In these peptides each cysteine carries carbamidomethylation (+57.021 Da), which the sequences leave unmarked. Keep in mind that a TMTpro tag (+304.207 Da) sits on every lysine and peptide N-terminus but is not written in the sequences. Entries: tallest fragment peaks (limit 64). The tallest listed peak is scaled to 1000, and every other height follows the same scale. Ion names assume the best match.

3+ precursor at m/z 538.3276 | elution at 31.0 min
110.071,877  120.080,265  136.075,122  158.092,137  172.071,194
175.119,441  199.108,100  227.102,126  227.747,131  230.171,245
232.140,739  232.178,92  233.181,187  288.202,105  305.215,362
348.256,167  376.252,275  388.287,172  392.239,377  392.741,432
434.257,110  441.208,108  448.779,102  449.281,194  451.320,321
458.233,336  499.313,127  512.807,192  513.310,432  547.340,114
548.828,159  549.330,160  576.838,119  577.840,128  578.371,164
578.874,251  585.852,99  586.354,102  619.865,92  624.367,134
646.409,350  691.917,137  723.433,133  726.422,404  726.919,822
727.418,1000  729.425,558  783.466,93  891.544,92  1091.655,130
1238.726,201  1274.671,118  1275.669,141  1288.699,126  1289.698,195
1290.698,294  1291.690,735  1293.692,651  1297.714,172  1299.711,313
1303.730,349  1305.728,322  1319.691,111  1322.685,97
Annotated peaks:
m/z 120.080: imm(F)
m/z 158.092: y1-NH3
m/z 175.119: y1
m/z 232.140: y2
m/z 305.215: whole tag
m/z 348.256: a1
m/z 376.252: b1
m/z 441.208: y4-NH3
m/z 458.233: y4
m/z 578.371: b5++
m/z 624.367: b3
m/z 723.433: b4
Match: AFTVKPEGR
How sure: near certain
Other candidates: none in contention
PTMs: only the fixed ones | Formula: C61[13C]14H123N15[15N]4O19 | Precursor mass error: +1.0 ppm | Matched intensity: 20% | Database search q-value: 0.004 | Taxon: Homo sapiens | Order not shown by the fragments: F2-T3, P6-E7

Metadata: Organism of origin: Homo sapiens. Recorded for this sample: material: cells. The digest was prepared with trypsin. Precursor fragmentation: HCD.